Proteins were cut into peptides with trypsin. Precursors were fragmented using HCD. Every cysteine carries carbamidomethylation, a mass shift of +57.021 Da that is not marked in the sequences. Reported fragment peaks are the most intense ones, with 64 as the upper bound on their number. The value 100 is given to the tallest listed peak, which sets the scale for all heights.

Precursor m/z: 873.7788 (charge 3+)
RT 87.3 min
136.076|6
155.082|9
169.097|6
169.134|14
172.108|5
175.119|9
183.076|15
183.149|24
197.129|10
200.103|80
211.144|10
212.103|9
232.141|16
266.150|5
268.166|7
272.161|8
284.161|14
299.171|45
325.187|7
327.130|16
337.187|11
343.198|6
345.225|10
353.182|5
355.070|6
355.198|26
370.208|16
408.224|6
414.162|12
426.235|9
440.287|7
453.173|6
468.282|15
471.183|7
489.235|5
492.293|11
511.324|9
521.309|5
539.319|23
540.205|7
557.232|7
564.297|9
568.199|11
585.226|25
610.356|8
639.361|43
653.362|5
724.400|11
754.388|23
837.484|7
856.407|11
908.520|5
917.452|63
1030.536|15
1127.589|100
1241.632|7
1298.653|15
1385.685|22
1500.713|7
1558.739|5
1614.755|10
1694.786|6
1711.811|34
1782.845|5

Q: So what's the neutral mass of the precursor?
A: 2618.315 Da [(m/z − 1.00728) × 3].

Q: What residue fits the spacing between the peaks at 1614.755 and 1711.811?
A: The interval measures 97.056 and matches proline (P), residue mass 97.053.

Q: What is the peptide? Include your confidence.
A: AQVAPVSALAPGGN[Deamidated]SGNPIYDFFLGR, high

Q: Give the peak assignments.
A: 136.076 (immonium Y), 155.082 (int PG), 169.097 (int AP), 169.134 (int PV-CO), 172.108 (a2), 175.119 (y1), 183.076 (b2-NH3), 183.149 (int PI-CO), 197.129 (int PV), 200.103 (b2), 211.144 (int PI), 212.103 (int NP), 232.141 (y2), 266.150 (int PVS-H2O), 268.166 (int VAP), 272.161 (int SAL), 284.161 (int PVS), 299.171 (b3), 325.187 (int NPI), 327.130 (int PGGN[Deamidated]), 343.198 (int SALA), 345.225 (y3), 353.182 (b4-NH3), 355.198 (int APVS), 370.208 (b4), 414.162 (int PGGN[Deamidated]S), 468.282 (int PVSAL), 471.183 (int PGGN[Deamidated]SG), 489.235 (int PIYD), 492.293 (y4), 539.319 (int PVSALA), 564.297 (y9++), 639.361 (y5), 653.362 (b7), 724.400 (b8), 754.388 (y6), 837.484 (b9), 856.407 (y16++), 908.520 (b10), 917.452 (y7), 1030.536 (y8), 1127.589 (y9), 1241.632 (y10), 1298.653 (y11), 1385.685 (y12), 1500.713 (y13), 1614.755 (y15), 1694.786 (y16-NH3), 1711.811 (y16), 1782.845 (y17)

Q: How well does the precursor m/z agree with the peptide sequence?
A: The theoretical m/z is 873.7782, which gives an error of +0.6 ppm.